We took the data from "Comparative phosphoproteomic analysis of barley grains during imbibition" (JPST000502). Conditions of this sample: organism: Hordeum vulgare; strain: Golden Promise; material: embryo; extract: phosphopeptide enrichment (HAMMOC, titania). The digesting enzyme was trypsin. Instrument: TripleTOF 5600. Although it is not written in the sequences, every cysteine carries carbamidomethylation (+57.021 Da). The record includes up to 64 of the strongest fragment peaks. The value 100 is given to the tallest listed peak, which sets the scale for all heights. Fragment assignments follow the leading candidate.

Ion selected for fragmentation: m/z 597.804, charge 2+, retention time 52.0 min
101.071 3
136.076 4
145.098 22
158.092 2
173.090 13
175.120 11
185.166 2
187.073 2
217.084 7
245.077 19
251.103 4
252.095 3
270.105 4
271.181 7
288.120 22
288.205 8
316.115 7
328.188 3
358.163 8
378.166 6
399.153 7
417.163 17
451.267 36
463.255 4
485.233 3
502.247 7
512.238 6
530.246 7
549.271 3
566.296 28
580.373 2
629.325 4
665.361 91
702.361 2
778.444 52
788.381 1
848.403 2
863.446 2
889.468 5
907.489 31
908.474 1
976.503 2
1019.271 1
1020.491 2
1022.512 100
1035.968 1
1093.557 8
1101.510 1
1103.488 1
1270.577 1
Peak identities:
y8 1022.512
y5 665.361
y6 778.444
y3 451.267
y7 907.489
y4 566.296
a2 145.098
b3 288.120
internal-DE 245.077
b4 417.163
b2 173.090
y1 175.120
internal-DEI 358.163
y9 1093.557
y2 288.205
internal-DE-CO 217.084
internal-ADE 316.115
b4-H2O 399.153
y2-NH3 271.181
b5 530.246
internal-VDY 378.166
b5-H2O 512.238
y7-H2O 889.468
Y immonium 136.076
b3-H2O 270.105
b6 629.325
internal-IVD 328.188
y4-NH3 549.271
y1-NH3 158.092
internal-AD 187.073
b9 1020.491
Suggested sequence: TADEIVDYIR [almost certain]
Mods: none
Share of listed intensity explained: 93%
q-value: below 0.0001
Measured neutral mass: 1193.593 Da